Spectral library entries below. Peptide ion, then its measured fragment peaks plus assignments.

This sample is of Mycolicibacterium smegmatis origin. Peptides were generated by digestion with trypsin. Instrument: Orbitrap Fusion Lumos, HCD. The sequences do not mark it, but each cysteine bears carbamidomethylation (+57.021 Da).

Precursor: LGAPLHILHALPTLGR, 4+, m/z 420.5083
171.079 11
171.112 7 b2
174.311 3
175.118 4 y1
178.223 16
191.101 3
232.139 6 y2
233.056 7
246.096 11
251.067 98
272.165 19 y5^2
288.090 6
304.122 15
311.110 16
345.223 5 y3
356.218 7
388.067 6
391.736 10
403.186 100
446.270 10 y4
512.806 5
525.315 4 y5-18
543.276 5
543.322 44 y5
543.556 4
614.363 4 y11^2
626.966 3
661.078 4
727.443 5 y7
782.457 5
1090.940 4
1190.868 4
1212.202 5
1295.813 4
1358.245 5
1363.350 4
Estimated confidence: very strong

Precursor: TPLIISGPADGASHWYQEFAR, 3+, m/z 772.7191
171.112 27 a2
173.128 17 internal-IS-28
183.148 10 internal-PL-28
190.211 6
199.107 14 b2
199.179 16 internal-LI-28
201.124 8 internal-IS
211.143 9 internal-PL
227.175 17 internal-LI
243.133 7
258.144 9 internal-ISG
294.181 8 b3-18
312.191 62 b3
324.226 12 internal-PLI
366.728 7
393.223 8 y3
397.281 15 a4
407.263 9 b4-18
410.166 6
425.274 33 b4
428.178 8
522.264 9 y4
538.357 9 b5
571.344 9
602.337 17
650.325 9 y5
676.310 25 y11^2
744.792 9
817.869 24 y14^2
846.380 35 y15^2
846.880 52 y15^2+i
889.894 84 y16^2
890.395 100 y16^2+i
937.934 16
942.963 11
946.436 61 y17^2
946.937 82 y17^2+i
999.469 18 y7
1000.470 20 y7+i
1002.980 24 y18^2
1007.548 28
1136.531 16 y8
1153.564 12
1203.659 17
1223.552 11 y9
1351.616 17 y11
1466.638 9 y12
Estimated confidence: very strong

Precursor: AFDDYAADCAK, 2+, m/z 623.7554
120.080 43 immonium F
129.102 9 y1-18
136.075 15 immonium Y
147.112 6 y1
178.211 17
191.117 100 a2
218.149 5 y2
219.112 26 b2
253.092 5
262.139 5
263.102 12 internal-FD
279.094 5 internal-DY
308.088 6
334.139 14 b3
350.133 6 internal-DYA
378.127 13 internal-FDD
378.179 28 y3
394.124 9 internal-DDY
449.165 14 b4
465.161 7 internal-DDYA
479.231 4
493.206 22 y4
551.138 7
564.242 35 y5
569.139 5
635.279 61 y6
641.168 26
718.791 5
798.340 29 y7
913.367 21 y8
1028.394 50 y9
Estimated confidence: very strong